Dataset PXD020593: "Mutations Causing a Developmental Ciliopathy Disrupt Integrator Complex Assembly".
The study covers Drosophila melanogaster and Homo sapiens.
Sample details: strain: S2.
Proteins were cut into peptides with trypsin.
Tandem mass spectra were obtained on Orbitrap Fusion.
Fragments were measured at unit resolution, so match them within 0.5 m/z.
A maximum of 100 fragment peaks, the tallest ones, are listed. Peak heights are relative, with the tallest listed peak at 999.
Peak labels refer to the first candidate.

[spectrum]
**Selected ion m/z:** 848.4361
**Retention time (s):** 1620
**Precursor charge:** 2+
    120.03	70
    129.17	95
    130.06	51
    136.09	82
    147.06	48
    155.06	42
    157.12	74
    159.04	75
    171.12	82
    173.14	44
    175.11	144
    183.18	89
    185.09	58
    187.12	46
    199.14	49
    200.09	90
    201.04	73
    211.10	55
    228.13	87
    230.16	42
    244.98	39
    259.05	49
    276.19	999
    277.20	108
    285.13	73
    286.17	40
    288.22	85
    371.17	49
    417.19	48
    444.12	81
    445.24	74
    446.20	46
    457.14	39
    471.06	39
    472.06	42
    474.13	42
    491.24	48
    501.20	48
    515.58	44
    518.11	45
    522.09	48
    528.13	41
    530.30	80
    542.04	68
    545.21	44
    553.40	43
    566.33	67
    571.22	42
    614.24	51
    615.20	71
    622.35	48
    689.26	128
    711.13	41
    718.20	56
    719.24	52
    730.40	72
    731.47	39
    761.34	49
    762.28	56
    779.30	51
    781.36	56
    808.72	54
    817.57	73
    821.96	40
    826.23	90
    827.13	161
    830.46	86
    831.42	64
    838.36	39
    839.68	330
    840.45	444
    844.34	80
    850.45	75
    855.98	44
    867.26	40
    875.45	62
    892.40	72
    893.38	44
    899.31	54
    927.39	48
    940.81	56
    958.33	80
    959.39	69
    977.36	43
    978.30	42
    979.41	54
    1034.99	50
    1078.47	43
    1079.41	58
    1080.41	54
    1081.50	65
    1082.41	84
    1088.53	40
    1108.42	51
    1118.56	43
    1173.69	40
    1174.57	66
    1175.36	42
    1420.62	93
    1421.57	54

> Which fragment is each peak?
y2+ (276.19), precursor-H2O++ (839.68), y1+ (175.11), a1+ (129.17), b12+ (1420.62), a2+ (200.09), b2+ (228.13), immonium W (159.04), y1-H2O+ (157.12), b8+ (892.40), immonium F (120.03), b10-NH3+ (1174.57), b8-NH3+ (875.45), b7-NH3+ (762.28), b2-NH3+ (211.10), b12+ isotope (1421.57), b7+ (779.30), b5+ (501.20), b8+ isotope (893.38), b9+ (1078.47), b10-H2O+ (1173.69)

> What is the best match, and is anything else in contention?
RATTAFMLWLNDTR
Confidence in the match: 0.99

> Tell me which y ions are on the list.
y1 and y2.

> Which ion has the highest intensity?
m/z 276.19 = y2+; the last 2 residues (TR), charge 1+.

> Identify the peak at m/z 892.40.
That peak, m/z 892.40, is b8+: the first 8 residues (RATTAFML), charge 1+.

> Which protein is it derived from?
FACT complex subunit Ssrp1 (Ssrp, Q05344, Drosophila melanogaster), residues 557 to 570.